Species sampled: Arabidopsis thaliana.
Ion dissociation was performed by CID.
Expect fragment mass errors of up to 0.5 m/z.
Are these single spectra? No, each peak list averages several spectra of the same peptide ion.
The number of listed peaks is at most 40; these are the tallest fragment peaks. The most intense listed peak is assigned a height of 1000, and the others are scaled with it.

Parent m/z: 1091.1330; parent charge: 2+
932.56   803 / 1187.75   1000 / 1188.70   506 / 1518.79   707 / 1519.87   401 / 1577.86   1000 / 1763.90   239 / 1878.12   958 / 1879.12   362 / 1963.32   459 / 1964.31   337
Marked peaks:
ion	m/z
y12	1577.86
b9	1187.75
b6	932.56
b12	1518.79
b9 iso1	1188.70
b12 iso1	1519.87
Best candidate: (+304.21)-ALDSQIAALSEDIVK(+304.21)
Confidence in the match: fairly confident, 90%
Modified residues: an iTRAQ 8-plex tag on the N-terminus and an iTRAQ 8-plex tag on K15 | Formula: C82[13C]14H165N23[15N]2O31 | Calculated monoisotopic mass: 2180.2514 Da | Backbone bonds with an ion: 4 of 14